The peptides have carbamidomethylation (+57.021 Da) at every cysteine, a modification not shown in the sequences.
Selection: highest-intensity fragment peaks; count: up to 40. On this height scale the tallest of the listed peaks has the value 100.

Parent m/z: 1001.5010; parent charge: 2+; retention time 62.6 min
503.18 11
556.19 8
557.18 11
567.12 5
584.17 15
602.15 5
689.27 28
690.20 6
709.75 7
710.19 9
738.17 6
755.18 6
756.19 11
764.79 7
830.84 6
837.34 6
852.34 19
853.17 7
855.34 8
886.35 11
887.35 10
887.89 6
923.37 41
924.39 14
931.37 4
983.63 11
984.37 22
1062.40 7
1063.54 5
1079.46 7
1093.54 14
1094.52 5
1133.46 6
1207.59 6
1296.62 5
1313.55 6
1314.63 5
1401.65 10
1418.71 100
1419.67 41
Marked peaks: 503.18 (y4) | 602.15 (y5 +V) | 689.27 (y6 +S) | 852.34 (y7 +Y) | 923.37 (y8 +A) | 1093.54 (y10 +GI) | 1207.59 (y11 +N) | 1418.71 (y13 +PN) | 710.19 (y13²⁺) | 830.84 (y15²⁺ +NQ) | 584.17 (b5) | 1079.46 (b10) | 1313.55 (b12 +AY) | 1401.65 (y13-NH3) | 764.79 (y14-H2O²⁺) | 567.12 (b5-NH3) | 1062.40 (b10-NH3) | 1133.46 (b11-NH3) | 1296.62 (b12-NH3) | 556.19 (a5) | 690.20 (y6 13C) | 853.17 (y7 13C) | 924.39 (y8 13C) | 1063.54 (b10-NH3 13C) | 1094.52 (y10 13C) | 1314.63 (b12 13C) | 1419.67 (y13 13C)
Proposed sequence: LDLNQPNNGIAYSVEQAR
Certainty: almost certain, 99%
Modifications: none | Elemental formula: C85H136N26O30 | Theoretical neutral mass: 2000.9916 Da | Mass error: -2.1 ppm | Cleavages seen: 9 of 17 | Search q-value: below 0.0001 | Neutral mass: 2000.987 Da | Stretches of unproven order: L1-L3, N4-Q5, P6-N7, G9-I10, E15-R18

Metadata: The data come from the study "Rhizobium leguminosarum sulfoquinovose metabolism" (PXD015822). Biological source: Rhizobium cf. leguminosarum. Conditions of this sample: material: whole cell lysate; treatment: sulfoquinovose. Proteins were subjected to digestion with trypsin. Tandem mass spectra were obtained on LTQ Orbitrap Elite by means of CID fragmentation. Fragment m/z values are accurate only to about 0.5.